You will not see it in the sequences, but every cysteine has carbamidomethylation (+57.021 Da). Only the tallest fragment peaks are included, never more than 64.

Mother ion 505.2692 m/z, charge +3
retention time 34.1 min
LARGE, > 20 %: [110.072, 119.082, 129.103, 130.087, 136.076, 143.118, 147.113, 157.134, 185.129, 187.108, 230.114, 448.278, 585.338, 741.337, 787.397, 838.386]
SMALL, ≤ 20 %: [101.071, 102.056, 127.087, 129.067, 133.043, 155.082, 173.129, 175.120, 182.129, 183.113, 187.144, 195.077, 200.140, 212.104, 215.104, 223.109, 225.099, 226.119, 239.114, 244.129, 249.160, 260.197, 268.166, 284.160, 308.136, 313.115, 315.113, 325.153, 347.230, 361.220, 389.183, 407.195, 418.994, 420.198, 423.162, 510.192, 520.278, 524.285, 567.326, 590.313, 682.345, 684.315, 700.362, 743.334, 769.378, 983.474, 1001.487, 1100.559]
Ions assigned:
y1 +K: 147.113
y2 +L: 260.197
y3 +S: 347.230
y4 +T: 448.278
y5 +H: 585.338
y6 +N(deam): 700.362
y7 +S: 787.397
y9 +DV: 1001.487
y10 +V: 1100.559
b2 +AL: 185.129
y1-H2O: 129.103
y1-NH3: 130.087
y5-H2O: 567.326
y7-H2O: 769.378
y9-H2O: 983.474
b3-H2O: 268.166
a2: 157.134
immonium Q: 101.071
immonium H: 110.072
Candidate peptides:
  ALTQVDVSN(deam)HTSLK | 99%
Chemical formula: C64H108N18O24 | Theoretical neutral mass: 1512.7784 Da | Precursor mass error: +4.9 ppm | Intensity explained: 40% | Cleavages seen: 10 of 13 | Protein match: Small ribosomal subunit protein uS9 (rpsI, A0A0B7GPX1) | Stretches of unproven order: A1-L2, T3-Q4, D6-V7

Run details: Sample conditions: material: cell pellet. Digested with trypsin. MS/MS acquired on Q Exactive.